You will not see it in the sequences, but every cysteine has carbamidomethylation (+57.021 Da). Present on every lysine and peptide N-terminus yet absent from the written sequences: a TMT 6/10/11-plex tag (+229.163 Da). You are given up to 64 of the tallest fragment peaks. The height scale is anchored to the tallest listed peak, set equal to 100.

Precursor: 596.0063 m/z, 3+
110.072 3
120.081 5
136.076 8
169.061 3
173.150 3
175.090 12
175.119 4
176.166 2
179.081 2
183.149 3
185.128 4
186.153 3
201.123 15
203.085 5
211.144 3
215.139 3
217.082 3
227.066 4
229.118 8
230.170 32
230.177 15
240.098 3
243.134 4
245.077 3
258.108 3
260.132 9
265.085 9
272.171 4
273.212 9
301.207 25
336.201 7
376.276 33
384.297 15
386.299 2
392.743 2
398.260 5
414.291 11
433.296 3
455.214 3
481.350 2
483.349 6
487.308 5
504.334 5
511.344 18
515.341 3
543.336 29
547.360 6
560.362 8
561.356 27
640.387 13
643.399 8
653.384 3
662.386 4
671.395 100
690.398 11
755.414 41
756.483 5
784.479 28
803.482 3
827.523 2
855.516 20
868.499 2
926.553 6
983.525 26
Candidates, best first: {"APIEDLDLEGQK": "99%"}
Modifications: only the fixed ones
Monoisotopic mass: 1784.9926 Da
Mass error: +2.5 ppm
Share of listed intensity explained: 39%
Bond coverage: 11 of 11
Protein: Triple functional domain protein (TRIO, O75962)
Observed mass: 1784.997 Da
Residues the ladder does not order: none
Fragment assignments: [(230.17, "whole tag"), (273.21, "a1"), (301.21, "b1"), (376.28, "y1"), (398.26, "b2"), (455.21, "internal-PIED"), (483.35, "a3"), (487.31, "y2-NH3"), (504.33, "y2"), (511.34, "b3"), (561.36, "y3"), (640.39, "b4"), (690.40, "y4"), (755.41, "b5"), (803.48, "y5"), (868.50, "b6"), (983.53, "b7")]

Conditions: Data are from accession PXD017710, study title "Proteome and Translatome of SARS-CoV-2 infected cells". The biological material was derived from Homo sapiens. Sample conditions: run type: fraction series; material: cells; fraction: 2. The protease used was trypsin. For these measurements the instrument was Q Exactive HF and fragmentation was done by HCD.